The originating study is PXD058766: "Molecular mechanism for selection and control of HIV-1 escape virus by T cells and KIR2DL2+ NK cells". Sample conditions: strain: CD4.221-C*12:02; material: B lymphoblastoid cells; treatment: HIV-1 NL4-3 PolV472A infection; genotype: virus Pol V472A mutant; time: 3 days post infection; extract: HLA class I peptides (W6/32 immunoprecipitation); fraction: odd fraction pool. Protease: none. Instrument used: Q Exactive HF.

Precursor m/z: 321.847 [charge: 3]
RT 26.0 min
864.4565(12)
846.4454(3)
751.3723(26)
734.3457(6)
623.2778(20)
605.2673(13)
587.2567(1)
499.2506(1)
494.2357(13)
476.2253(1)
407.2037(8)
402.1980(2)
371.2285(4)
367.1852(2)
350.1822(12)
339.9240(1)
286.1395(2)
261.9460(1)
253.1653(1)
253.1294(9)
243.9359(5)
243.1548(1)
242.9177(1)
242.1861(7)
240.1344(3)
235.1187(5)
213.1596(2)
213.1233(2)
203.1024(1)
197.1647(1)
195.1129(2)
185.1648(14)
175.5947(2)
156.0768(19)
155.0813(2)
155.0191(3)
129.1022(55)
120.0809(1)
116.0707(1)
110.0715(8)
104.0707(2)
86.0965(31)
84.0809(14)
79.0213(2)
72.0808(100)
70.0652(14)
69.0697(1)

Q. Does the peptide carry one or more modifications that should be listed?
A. The answer is no.

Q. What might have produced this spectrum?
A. VIKESGPPH
Confidence: firm
Next best: n/a

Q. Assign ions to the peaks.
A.
156.0768	y1
253.1294	y2
350.1822	y3
175.5947	y3^2
407.2037	y4
494.2357	y5
623.2778	y6
751.3723	y7
864.4565	y8
213.1596	b2
235.1187	y2-18
476.2253	y5-18
605.2673	y6-18
734.3457	y7-17
367.1852	y7-18^2
846.4454	y8-18
185.1648	a2
155.0813	int(GP)
195.1129	int(PP)
242.1861	int(IK)
371.2285	int(IKE)
402.1980	int(KESG)
70.0652	imm P
72.0808	imm V
84.0809	imm K-17
86.0965	imm L/I
110.0715	imm H